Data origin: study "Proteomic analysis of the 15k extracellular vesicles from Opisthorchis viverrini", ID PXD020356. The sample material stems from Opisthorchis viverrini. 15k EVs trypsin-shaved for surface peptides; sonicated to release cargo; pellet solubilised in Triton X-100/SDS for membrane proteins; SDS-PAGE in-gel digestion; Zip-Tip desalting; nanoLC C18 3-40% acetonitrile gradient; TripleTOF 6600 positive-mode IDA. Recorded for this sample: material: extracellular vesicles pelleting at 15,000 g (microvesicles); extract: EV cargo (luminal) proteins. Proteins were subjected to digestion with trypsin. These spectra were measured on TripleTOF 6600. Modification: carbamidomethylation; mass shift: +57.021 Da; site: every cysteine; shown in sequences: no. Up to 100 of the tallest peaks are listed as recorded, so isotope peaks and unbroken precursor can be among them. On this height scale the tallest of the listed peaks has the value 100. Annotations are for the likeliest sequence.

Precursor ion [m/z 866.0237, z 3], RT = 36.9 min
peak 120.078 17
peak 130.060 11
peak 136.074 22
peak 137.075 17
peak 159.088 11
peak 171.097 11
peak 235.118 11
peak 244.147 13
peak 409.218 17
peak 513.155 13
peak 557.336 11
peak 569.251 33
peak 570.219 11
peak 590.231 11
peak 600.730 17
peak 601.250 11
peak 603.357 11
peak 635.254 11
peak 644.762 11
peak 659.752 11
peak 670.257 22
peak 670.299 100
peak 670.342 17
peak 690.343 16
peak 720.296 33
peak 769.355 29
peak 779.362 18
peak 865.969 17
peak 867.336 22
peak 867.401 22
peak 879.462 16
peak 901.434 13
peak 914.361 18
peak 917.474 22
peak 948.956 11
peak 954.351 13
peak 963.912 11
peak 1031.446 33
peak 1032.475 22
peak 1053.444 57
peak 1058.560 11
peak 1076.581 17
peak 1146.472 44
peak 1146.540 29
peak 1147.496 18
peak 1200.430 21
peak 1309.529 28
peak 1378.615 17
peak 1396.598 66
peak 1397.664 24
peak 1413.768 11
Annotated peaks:
136.074 imm(Y)
409.218 y3
569.251 y4
635.254 b10-H2O^2
670.299 y5
720.296 b6
769.355 y6
914.361 b14^2
1031.446 y8
1053.444 b8
1146.472 y9
1309.529 y10
1396.598 y11
ID: FRDDGEFWM[Oxidation]SYDDFVTCFSR (confidence 0.99)
Precursor mass error: +0.8 ppm; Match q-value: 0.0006; Order not shown by the fragments: F1-E6, F7-W8, D13-F14, F18-R20